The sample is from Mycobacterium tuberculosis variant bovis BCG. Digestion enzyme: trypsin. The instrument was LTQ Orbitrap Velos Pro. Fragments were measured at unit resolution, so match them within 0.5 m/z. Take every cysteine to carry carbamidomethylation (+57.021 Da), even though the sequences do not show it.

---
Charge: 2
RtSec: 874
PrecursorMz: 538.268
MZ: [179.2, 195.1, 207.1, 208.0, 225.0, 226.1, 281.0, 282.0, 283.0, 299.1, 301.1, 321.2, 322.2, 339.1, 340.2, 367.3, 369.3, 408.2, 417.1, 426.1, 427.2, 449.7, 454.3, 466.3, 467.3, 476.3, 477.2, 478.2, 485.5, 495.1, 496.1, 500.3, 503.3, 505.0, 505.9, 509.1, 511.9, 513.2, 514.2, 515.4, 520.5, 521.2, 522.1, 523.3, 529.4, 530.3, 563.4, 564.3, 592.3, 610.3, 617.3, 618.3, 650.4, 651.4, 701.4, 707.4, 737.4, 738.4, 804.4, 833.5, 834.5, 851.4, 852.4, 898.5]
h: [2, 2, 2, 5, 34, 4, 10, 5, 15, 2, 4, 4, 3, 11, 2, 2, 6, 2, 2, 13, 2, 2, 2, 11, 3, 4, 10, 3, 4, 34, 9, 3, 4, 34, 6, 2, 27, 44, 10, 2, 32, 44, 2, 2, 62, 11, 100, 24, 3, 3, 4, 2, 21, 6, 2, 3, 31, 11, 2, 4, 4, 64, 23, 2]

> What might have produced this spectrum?
SHNSSPPPPR - very strong

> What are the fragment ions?
207.1 [b2-H2O], 225.0 [b2], 321.2 [b3-H2O], 339.1 [b3], 369.3 [y3], 408.2 [b4-H2O], 426.1 [b4], 427.2 [b4 M+1], 466.3 [y4], 467.3 [y4 M+1], 495.1 [y9++], 513.2 [b5], 514.2 [b5 M+1], 529.4 [parent-H2O++], 563.4 [y5], 564.3 [y5 M+1], 592.3 [b6-H2O], 610.3 [b6], 650.4 [y6], 651.4 [y6 M+1], 707.4 [b7], 737.4 [y7], 738.4 [y7 M+1], 804.4 [b8], 833.5 [y8-H2O], 834.5 [y8-NH3], 851.4 [y8], 852.4 [y8 M+1]

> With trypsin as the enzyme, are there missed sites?
No missed cleavages.

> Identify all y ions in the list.
y3, y4, y5, y6, y7, y8 and y9.

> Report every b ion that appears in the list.
b2, b3, b4, b5, b6, b7 and b8.